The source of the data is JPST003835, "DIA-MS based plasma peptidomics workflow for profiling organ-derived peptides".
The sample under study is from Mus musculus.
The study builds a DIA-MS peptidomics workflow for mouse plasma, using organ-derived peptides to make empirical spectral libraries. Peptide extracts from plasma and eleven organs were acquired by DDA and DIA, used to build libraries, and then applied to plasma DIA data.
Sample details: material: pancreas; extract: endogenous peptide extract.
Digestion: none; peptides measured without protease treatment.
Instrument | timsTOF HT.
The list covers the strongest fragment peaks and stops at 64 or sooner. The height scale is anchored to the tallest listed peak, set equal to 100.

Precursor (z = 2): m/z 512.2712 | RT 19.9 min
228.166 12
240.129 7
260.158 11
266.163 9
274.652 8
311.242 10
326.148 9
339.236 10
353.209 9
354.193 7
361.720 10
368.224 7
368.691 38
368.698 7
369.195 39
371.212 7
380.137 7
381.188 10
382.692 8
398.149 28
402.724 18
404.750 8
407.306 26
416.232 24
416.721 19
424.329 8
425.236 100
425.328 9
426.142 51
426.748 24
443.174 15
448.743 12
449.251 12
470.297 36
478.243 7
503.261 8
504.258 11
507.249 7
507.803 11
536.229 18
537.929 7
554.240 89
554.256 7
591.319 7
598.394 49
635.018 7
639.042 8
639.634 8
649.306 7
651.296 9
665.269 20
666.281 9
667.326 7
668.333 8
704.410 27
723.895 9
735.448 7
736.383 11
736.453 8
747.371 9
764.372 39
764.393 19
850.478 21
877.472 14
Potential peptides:
1. [Acetyl]-MDHKPLLQ, probability 0.99
Mods: acetylation on the N-terminus
Calculated monoisotopic mass: 1022.5219 Da
Error: +5.8 ppm
Explained intensity: 40%
Protein: Membrane protein BRI3 (Bri3, P28662)
Identified fragments: y2 at 260.158, b5^2+ at 326.148, y6^2+ at 368.224, int DHK at 381.188, b6^2+ at 382.692, a3 at 398.149, b3 at 426.142, y4 at 470.297, int DHKP at 478.243, p-H2O^2+ at 503.261, b4-H2O at 536.229, b4 at 554.240, y5 at 598.394, b5 at 651.296, y6 at 735.448, a6 at 736.383, b6 at 764.372, y7 at 850.478, b7 at 877.472